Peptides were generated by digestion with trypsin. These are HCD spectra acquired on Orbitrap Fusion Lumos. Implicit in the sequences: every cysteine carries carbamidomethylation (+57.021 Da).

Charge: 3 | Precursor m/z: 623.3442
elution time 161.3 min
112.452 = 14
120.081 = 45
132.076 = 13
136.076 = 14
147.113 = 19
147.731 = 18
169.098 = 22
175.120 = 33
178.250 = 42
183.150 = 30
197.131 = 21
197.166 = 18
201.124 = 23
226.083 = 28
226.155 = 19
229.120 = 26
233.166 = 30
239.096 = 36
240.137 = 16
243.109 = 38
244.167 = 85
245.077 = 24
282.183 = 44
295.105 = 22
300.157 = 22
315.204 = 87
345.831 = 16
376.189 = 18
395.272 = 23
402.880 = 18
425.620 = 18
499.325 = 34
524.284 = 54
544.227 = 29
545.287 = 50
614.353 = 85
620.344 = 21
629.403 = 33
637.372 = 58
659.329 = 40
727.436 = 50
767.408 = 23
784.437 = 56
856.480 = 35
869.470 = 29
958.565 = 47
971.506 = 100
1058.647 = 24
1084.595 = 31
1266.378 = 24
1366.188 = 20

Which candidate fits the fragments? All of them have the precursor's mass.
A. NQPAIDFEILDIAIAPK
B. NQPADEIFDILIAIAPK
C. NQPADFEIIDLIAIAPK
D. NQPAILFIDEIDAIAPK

NQPAILFIDEIDAIAPK, choice D. Tally of matched b and y ions: 7 for A, 5 for B, 5 for C and 13 for D.

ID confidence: 99%
What each peak is: 147.113 y1 +K, 244.167 y2 +P, 315.204 y3 +A, 499.325 y5 +AI, 614.353 y6 +D, 727.436 y7 +I, 856.480 y8 +E, 971.506 y9 +D, 1084.595 y10 +I, 243.109 b2 +NQ, 524.284 b5 +PAI, 637.372 b6 +L, 784.437 b7 +F, 226.155 y2-H2O, 226.083 b2-NH3, 620.344 b6-NH3, 767.408 b7-NH3, 169.098 int(PA), 201.124 int(ID-CO), 229.120 int(ID), 245.077 int(DE), 282.183 int(PAI), 300.157 int(IDA), 376.189 int(FID), 120.081 immonium F